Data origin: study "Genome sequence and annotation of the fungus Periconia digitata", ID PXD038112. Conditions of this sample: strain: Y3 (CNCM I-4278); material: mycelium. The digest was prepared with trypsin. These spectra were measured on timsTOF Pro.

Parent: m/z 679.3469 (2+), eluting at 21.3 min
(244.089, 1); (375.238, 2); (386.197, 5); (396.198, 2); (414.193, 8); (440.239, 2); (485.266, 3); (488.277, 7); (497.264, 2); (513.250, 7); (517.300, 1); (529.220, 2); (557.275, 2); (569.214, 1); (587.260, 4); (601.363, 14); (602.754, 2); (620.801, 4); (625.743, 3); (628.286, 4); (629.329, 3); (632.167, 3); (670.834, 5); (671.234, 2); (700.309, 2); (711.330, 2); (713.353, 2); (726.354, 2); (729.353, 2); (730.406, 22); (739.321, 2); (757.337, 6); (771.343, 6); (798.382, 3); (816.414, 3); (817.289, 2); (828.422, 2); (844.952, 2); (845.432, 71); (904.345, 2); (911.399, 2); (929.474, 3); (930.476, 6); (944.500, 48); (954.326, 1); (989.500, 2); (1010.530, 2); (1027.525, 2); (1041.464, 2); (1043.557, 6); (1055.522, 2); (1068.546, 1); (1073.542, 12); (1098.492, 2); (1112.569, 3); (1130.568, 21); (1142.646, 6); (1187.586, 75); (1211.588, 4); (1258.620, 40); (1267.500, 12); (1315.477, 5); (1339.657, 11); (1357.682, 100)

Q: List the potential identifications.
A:
1) VAGGEVDEINNLK	0.99

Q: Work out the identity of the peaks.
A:
mz,ion
1357.682,parent
1187.586,y11
845.432,y7
944.500,y8
1258.620,y12
730.406,y6
1130.568,y10
601.363,y5
1073.542,y9
414.193,b5
488.277,y4
757.337,b8
670.834,parent-NH3 2+
620.801,y12-H2O 2+
1211.588,b12
628.286,b7
1112.569,y10-H2O
1055.522,y9-H2O
739.321,b8-H2O
557.275,y10-NH3 2+
1098.492,b11